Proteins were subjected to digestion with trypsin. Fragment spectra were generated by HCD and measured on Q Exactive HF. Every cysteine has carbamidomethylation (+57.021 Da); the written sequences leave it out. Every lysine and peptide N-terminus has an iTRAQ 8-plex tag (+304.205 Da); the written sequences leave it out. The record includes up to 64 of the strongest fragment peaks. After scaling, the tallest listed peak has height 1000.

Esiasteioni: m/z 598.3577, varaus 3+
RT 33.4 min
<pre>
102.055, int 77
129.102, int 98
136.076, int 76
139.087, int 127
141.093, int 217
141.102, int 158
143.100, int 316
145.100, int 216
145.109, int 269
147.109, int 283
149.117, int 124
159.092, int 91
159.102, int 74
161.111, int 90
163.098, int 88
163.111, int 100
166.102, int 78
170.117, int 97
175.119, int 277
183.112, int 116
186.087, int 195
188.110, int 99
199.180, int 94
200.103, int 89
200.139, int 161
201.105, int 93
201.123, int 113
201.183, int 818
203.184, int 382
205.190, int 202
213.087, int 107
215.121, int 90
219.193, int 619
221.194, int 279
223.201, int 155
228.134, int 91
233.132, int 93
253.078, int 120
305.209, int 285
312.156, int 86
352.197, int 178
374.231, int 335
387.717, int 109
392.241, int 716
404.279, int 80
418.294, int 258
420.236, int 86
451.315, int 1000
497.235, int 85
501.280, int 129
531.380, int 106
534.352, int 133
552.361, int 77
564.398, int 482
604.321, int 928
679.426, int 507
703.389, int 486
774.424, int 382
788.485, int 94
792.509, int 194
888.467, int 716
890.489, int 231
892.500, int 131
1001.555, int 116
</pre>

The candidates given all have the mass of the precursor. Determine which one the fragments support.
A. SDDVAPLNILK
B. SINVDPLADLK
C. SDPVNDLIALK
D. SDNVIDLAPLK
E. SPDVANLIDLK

The answer is E.

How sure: secure, 99%
Fragment matches:
| m/z | ion |
|---|---|
| 451.315 | y1 +K |
| 564.398 | y2 +L |
| 679.426 | y3 +D |
| 792.509 | y4 +I |
| 392.241 | b1 +S |
| 604.321 | b3 +PD |
| 703.389 | b4 +V |
| 774.424 | b5 +A |
| 888.467 | b6 +N |
| 1001.555 | b7 +L |
| 497.235 | internal-PDVAN |
| 305.209 | tag ion |